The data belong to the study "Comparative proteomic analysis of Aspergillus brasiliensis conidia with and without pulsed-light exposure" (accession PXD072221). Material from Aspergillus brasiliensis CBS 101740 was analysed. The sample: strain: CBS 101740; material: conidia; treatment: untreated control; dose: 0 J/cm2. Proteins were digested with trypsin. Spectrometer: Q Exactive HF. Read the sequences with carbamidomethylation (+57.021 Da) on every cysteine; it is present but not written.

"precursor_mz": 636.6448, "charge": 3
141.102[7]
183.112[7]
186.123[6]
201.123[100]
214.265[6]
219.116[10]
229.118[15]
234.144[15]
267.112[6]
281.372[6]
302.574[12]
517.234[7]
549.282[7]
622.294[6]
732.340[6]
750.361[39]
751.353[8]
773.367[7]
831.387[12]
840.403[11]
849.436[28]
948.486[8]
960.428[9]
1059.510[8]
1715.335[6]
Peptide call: DITDGKDSQVVSNSLDSK
Confidence: 90%
Other contenders: none
Modified residues: none | Chemical formula: C77H130N22O34 | Precursor mass error: +0.3 ppm | Backbone bonds with an ion: 6 of 17 | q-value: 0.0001 | Organism: Aspergillus brasiliensis | Residues whose order the peaks leave open: D1-I2, T3-Q9, S12-N13, S14-D16, S17-K18
Peak labels: 201.123 (a2); 750.361 (y7); 849.436 (y8); 229.118 (b2); 234.144 (y2); 831.387 (y16-H2O²⁺); 840.403 (y16²⁺); 960.428 (b9); 948.486 (y9); 1059.510 (b10); 549.282 (y5); 186.123 (internal GK); 732.340 (y7-H2O)